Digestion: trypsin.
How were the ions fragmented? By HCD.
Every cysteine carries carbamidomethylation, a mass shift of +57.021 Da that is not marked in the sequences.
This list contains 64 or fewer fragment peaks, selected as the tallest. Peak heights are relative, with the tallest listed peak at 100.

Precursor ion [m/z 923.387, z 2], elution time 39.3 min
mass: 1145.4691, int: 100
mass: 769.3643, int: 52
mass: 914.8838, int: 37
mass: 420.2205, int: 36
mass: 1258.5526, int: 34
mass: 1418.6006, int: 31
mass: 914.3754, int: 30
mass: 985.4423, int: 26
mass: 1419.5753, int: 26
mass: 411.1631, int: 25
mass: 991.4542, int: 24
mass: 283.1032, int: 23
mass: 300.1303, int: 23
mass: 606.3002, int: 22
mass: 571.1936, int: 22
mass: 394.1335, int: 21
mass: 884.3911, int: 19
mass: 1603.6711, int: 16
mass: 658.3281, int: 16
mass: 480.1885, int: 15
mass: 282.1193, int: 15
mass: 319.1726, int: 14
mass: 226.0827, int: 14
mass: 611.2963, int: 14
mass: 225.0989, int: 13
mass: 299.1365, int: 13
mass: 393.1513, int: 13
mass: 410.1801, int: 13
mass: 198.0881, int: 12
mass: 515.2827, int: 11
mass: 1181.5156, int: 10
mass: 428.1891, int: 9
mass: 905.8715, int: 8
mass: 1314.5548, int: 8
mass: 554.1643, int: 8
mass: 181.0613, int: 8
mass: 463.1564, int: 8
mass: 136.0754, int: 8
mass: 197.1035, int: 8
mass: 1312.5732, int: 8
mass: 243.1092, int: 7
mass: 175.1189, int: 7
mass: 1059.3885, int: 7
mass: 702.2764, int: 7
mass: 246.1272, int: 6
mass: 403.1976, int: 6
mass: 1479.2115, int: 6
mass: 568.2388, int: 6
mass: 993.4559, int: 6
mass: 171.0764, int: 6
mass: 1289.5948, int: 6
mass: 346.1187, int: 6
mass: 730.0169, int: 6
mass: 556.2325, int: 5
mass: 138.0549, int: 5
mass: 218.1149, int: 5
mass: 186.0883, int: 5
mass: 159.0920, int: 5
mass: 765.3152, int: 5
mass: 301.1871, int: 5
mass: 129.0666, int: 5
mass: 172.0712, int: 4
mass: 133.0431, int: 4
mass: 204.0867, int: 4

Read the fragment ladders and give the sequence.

With a charge of 2+, the precursor at m/z 923.387 amounts to 1844.759 Da as a neutral molecule.

Reading the y ions from the C-terminus, with water plus a proton (19.018) as the start:
y1 175.1189: +156.1011 = R
y3 319.1726: +144.0537 = a gap that may be G + S (this step gives no order)
y4 420.2205: +101.0479 = T
y5 606.3002: +186.0797 = W
y6 769.3643: +163.0641 = Y
y7 884.3911: +115.0268 = D
y8 985.4423: +101.0512 = T
y9 1145.4691: +160.0268 = C(+57.02)
y10 1258.5526: +113.0835 = L/I
y 1603.6711: +345.1185 = a stretch that the mass alone does not identify
Last y ion to MH+: 242.10 = a gap that may be N + Q (this step gives no order)

b series (read from the N-terminus; start 1.007, a proton):
b2 243.1092: +242.1019 = a gap that may be N + Q (this step gives no order)
b3 300.1303: +57.0211 = G
b4 428.1891: +128.0588 = Q

Given the precursor mass, the b ion at 428.1891 and the y ion at 1258.5526 break bonds that are 160.03 apart: C(+57.02)

Partial sequence: <242.1019>GQCLCTDYWT<144.0537>R. L is written for L/I.

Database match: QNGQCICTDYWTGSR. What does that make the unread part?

242.1019 Da is QN, whose residues add up to 242.102.
144.0537 Da is GS, whose residues add up to 144.053.
The peptide's calculated mass is 1844.757 Da.

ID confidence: high
Fragment annotation: imm. C(cam) at 133.0431 | imm. Y at 136.0754 | imm. W at 159.0920 | internal NG at 172.0712 | y1 at 175.1189 | internal GQ at 186.0883 | b2-H2O at 225.0989 | b2-NH3 at 226.0827 | b2 at 243.1092 | b3-H2O at 282.1193 | b3-NH3 at 283.1032 | b3 at 300.1303 | y3 at 319.1726 | internal GQC at 346.1187 | y4-NH3 at 403.1976 | b4-H2O at 410.1801 | b4-NH3 at 411.1631 | y4 at 420.2205 | b4 at 428.1891 | b5-NH3 at 571.1936 | y5 at 606.3002 | y12-NH3++ at 765.3152 | y6 at 769.3643 | y7 at 884.3911 | p-H2O++ at 914.3754 | p-H2O++ iso1 at 914.8838 | y8 at 985.4423 | y9 at 1145.4691 | y10 at 1258.5526 | y13 at 1603.6711